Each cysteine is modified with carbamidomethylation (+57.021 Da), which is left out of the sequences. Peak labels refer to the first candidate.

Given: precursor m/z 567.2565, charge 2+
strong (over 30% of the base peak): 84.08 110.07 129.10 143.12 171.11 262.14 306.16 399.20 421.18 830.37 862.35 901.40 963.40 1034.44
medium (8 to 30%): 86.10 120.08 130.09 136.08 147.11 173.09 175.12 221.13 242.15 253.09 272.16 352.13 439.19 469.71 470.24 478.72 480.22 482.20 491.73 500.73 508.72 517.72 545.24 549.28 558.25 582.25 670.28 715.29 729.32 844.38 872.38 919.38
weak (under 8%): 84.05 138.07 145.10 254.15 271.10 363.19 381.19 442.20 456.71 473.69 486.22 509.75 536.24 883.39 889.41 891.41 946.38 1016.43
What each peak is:
Imm-K-NH3: 84.08
Imm-F: 120.08
a2: 143.12
AT-CO internal: 145.10
b2: 171.11
AT internal: 173.09
b3-H2O: 254.15
y2: 262.14
b3: 272.16
y3: 363.19
y8-NH3(2+): 473.69
y8(2+): 482.20
b9-H2O(2+): 491.73
b9(2+): 500.73
y9-H2O(2+): 508.72
y9(2+): 517.72
parent-H2O(2+): 558.25
b6: 670.28
y6: 715.29
a8: 844.38
y7: 862.35
b8: 872.38
y8-NH3: 946.38
y8: 963.40
y9-H2O: 1016.43
y9: 1034.44
Putative peptide: VATFNDTTKD, carrying a sodium ion in place of a proton (+21.982 Da) at an undetermined site
Certainty: 90%
From protein: Putative immunoreactive 43 kDa antigen PG32 (PBR_2501, D8DZE1)
Protein positions: 369-378

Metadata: The sample is from Segatella baroniae B14. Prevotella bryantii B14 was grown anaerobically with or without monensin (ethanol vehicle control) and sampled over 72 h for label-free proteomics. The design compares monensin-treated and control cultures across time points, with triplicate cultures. Conditions of this sample: strain: B14; material: cells; medium: M2-B. Protease for the digest: trypsin. Run on Q Exactive HF, fragmented with HCD.